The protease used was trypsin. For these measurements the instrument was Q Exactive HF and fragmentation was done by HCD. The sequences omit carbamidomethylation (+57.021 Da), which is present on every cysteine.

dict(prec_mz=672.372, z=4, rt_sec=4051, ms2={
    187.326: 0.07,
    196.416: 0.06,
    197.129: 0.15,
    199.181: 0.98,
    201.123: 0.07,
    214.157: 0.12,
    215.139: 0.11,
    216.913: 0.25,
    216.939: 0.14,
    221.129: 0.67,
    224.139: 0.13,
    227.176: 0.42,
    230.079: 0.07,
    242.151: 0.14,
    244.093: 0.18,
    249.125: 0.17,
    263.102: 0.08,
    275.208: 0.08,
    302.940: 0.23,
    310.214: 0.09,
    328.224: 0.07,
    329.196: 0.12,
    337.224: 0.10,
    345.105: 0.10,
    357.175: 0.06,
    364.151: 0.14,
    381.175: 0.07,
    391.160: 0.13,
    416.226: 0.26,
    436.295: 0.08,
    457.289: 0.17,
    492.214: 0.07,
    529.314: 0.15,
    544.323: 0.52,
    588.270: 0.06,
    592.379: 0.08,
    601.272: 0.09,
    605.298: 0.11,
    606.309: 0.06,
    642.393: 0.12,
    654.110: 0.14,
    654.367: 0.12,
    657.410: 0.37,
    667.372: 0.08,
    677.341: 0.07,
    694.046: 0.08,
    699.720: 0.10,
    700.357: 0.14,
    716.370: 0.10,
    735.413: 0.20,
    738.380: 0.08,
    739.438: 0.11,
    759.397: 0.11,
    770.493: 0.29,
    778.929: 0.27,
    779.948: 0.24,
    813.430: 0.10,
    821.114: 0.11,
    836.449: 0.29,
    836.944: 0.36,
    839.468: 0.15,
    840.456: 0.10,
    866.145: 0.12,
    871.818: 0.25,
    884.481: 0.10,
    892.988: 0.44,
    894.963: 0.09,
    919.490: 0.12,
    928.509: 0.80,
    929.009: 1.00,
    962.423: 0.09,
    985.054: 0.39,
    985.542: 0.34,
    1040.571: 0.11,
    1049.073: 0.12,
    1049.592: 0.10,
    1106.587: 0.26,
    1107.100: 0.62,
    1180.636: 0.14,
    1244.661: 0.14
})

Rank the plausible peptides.
ILTFDQLALDSPKGCGTVLLSGPRK, 99%

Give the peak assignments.
y4: 457.29
y5 +S: 544.32
y6 +L: 657.41
y7 +L: 770.49
y12: 1244.66
y14^2+ +PK: 735.41
y15^2+ +S: 778.93
y16^2+ +D: 836.45
y17^2+ +L: 892.99
y18^2+ +A: 928.51
y19^2+ +L: 985.05
y20^2+ +Q: 1049.07
y20^3+: 699.72
y21^2+ +D: 1106.59
b2 +IL: 227.18
b3 +T: 328.22
y18-18^2+: 919.49
y20-17^2+: 1040.57
b3-18: 310.21
b6-18: 700.36
b8-18: 884.48
b21-17^2+: 1107.10
a2: 199.18
internal-LT-18: 197.13
internal-TV: 201.12
internal-QL-28: 214.16
internal-LT: 215.14
internal-TF-28: 221.13
internal-QL: 242.15
internal-DQ: 244.09
internal-TF: 249.13
internal-FD: 263.10
internal-DQL: 357.18
internal-TFD: 364.15
internal-FDQ: 391.16
y16^2+ M+1: 836.94
y18^2+ M+1: 929.01

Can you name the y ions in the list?
y4, y5, y6, y7, y12, y14, y15, y16, y17, y18, y19, y20 and y21.

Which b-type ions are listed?
b2 and b3.

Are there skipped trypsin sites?
2, namely after K13 and R24.